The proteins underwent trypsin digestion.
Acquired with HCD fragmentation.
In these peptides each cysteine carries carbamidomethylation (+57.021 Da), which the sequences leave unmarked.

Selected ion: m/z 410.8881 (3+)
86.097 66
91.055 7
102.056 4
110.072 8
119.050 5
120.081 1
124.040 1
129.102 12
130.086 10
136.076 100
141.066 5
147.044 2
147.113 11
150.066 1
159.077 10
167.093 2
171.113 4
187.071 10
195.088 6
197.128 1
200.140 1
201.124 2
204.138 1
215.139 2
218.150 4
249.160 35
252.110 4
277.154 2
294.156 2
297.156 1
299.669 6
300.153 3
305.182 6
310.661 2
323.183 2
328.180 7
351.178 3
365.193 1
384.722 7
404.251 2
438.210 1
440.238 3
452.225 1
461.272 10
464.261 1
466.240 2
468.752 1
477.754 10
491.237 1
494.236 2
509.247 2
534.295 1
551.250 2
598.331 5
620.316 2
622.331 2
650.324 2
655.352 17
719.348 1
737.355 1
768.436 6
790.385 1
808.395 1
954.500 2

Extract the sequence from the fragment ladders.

Converting the precursor at m/z 410.8881 (3+) to neutral mass gives 1229.642 Da.

y series, read from the C-terminus, beginning at water plus a proton (19.018):
y1 147.113: +128.095 = K
y2 218.150: +71.037 = A
y3 305.182: +87.032 = S
y4 404.251: +99.069 = V
y5 461.272: +57.021 = G
y6 598.331: +137.059 = H
y7 655.352: +57.021 = G
y8 768.436: +113.084 = L/I
y ion 954.500: +186.064 = a gap, perhaps W, or A + D, or E + G
MH+ minus the last y ion: 276.15 = a gap, perhaps L/I + Y

Partial sequence: [gap 276.15][gap 186.064]LGHGVSAK. L = Leu or Ile.

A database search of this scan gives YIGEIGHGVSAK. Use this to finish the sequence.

276.15 = YI (calculated 276.147)
186.064 = GE (calculated 186.064)
Its calculated mass is 1229.640 Da, and the precursor gives 1229.642.

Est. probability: 99%
Ion assignments:
imm(L/I): 86.097
imm(E): 102.056
imm(H): 110.072
y1-H2O: 129.102
y1-NH3: 130.086
imm(Y): 136.076
internal-SA-H2O: 141.066
y1: 147.113
internal-SA: 159.077
internal-GH-CO: 167.093
internal-IG: 171.113
internal-GE: 187.071
internal-GH: 195.088
y2-H2O: 200.140
y2-NH3: 201.124
y2: 218.150
a2: 249.160
internal-GHG: 252.110
b2: 277.154
internal-HGV: 294.156
y6 2+: 299.669
internal-IGE: 300.153
y3: 305.182
y7 2+: 328.180
internal-GHGV: 351.178
internal-IGHG: 365.193
y8 2+: 384.722
y4: 404.251
y9-H2O 2+: 440.238
y5: 461.272
y10-H2O 2+: 468.752
y10 2+: 477.754
y11 2+: 534.295
y6: 598.331
y7: 655.352
y8: 768.436
y10: 954.500